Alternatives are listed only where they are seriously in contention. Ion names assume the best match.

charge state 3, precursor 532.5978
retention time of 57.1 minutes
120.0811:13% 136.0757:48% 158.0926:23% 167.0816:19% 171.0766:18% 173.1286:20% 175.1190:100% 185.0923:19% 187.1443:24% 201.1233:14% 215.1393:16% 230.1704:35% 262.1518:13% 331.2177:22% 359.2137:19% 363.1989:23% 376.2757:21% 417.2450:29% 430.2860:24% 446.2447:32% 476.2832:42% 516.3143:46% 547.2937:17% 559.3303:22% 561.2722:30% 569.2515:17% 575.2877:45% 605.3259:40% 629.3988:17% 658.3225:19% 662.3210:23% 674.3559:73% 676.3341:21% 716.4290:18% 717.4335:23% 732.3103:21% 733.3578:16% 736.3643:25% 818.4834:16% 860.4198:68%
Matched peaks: 158.0926 is y1-NH3+ | 175.1190 is y1+ | 187.1443 is int(LT-CO) | 215.1393 is int(LT) | 230.1704 is whole tag | 262.1518 is y2+ | 331.2177 is b1+ | 363.1989 is y3+ | 430.2860 is b2+ | 476.2832 is y4+ | 559.3303 is b3+ | 605.3259 is y5+ | 674.3559 is b4+ | 736.3643 is y6+ | 860.4198 is b6+
First choice: (tmt)-TVEDADMELTSR
ID confidence: secure
Modifications: a TMT 6/10/11-plex tag on the N-terminus | Formula: C62[13C]4H111N16[15N]O26S | Monoisotopic mass: 1594.7711 Da | Precursor error: +0.3 ppm | Matched intensity: 49% | Backbone bonds with an ion: 10 of 11 | From protein: Anaphase-promoting complex subunit 5 (ANAPC5, Q9UJX4) | Residues: 169-180 | Organism: Homo sapiens | Neutral mass: 1594.772 Da

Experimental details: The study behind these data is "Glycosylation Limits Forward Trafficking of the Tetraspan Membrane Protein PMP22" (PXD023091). The sample was obtained from Homo sapiens. Experimental condition: strain: HEK293; material: cell lysate; treatment: anti-myc co-immunoprecipitation (PMP22 bait); extract: anti-myc immunoprecipitate; method: TMT 6-plex, MudPIT LC-MS/MS. Protein cleavage by trypsin. Fragmentation was carried out by HCD.